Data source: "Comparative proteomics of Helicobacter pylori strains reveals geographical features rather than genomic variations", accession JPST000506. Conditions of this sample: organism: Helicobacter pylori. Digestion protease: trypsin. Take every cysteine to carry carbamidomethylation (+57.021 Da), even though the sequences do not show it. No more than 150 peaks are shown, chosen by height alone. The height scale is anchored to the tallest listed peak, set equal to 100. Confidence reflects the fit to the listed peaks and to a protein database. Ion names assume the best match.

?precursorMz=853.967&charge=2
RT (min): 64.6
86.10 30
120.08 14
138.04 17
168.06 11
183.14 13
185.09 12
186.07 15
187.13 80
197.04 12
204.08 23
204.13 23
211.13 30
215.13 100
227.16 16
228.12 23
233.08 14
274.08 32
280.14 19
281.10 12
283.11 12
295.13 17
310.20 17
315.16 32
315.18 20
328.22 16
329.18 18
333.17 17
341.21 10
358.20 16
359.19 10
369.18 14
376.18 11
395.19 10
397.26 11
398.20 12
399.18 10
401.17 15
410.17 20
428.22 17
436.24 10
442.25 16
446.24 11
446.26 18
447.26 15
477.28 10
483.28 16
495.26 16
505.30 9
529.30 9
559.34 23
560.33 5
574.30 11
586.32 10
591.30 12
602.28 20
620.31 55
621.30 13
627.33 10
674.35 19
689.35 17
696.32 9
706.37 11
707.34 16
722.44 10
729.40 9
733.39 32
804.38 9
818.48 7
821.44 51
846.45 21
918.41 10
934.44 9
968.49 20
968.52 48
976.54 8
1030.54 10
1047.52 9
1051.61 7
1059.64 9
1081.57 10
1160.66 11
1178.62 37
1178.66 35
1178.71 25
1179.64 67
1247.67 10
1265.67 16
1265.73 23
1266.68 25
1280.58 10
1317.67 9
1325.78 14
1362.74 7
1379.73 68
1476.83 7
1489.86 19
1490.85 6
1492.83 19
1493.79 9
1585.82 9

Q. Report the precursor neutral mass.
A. It is 1705.919 Da, since (m/z − 1.00728) × 2 gives that value.

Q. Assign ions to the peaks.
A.
| m/z | ion |
|---|---|
| 333.17 | y3 |
| 446.26 | y4 |
| 559.34 | y5 |
| 821.44 | y7 |
| 968.52 | y8 |
| 1081.57 | y9 |
| 1178.66 | y10 |
| 1265.67 | y11 |
| 1379.73 | y12 |
| 328.22 | b3 |
| 529.30 | b5 |
| 1247.67 | y11-H2O |
| 86.10 | imm L/I |

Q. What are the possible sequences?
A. TLLNSPLFFDILEGK
Estimated confidence: secure

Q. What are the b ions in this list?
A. b3 and b5.

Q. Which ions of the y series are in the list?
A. y3, y4, y5, y7, y8, y9, y10, y11 and y12.

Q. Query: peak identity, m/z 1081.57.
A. The m/z 1081.57 peak is y9, meaning the last 9 residues (LFFDILEGK), charge 1+.

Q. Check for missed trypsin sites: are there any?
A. Count: 0.